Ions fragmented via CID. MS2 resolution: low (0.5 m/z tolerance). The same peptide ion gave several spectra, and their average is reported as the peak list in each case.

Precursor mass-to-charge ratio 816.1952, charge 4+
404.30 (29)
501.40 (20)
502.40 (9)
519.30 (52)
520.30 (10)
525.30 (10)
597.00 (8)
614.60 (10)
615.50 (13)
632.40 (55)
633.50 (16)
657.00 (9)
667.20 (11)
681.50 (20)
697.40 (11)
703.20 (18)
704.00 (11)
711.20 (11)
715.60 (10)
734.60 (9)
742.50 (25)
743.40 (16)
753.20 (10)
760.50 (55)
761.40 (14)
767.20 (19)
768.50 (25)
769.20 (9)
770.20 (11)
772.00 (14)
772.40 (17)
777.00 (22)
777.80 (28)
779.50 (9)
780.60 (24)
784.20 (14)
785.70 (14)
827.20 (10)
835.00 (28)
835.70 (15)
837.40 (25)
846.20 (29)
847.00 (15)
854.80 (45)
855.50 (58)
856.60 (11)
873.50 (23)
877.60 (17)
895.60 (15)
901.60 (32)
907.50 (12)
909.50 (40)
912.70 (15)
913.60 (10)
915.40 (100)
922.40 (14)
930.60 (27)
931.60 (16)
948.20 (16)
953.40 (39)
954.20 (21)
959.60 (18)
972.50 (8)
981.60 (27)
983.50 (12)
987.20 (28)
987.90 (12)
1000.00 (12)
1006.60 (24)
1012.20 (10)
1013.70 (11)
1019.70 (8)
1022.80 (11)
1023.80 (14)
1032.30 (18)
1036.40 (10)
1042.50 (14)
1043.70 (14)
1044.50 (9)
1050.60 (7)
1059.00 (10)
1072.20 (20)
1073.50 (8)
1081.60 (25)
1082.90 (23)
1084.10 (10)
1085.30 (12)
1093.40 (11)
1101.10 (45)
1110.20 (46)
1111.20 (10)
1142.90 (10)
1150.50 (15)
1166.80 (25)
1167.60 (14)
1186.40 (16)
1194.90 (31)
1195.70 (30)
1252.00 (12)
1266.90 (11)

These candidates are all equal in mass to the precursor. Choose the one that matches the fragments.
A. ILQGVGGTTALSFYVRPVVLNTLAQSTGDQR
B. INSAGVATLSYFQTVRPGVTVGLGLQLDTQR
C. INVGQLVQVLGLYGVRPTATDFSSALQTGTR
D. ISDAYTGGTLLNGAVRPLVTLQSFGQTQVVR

(B)

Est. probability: 0.99
Peak labels:
  404.30 y3
  519.30 y4
  520.30 y4 iso1
  525.30 b6-NH3
  632.40 y5
  633.50 y5 iso1
  697.40 b8-NH3
  742.50 y6-H2O
  760.50 y6
  761.40 y6 iso1
  777.00 b15++
  873.50 y7
  930.60 y8
  931.60 y8 iso1
  981.60 b19++
  1019.70 y19++
  1032.30 b20++
  1043.70 y9
  1044.50 y9 iso1
  1050.60 y30+++
  1093.40 y20++
  1110.20 b22++
  1166.80 b23++
  1252.00 b25++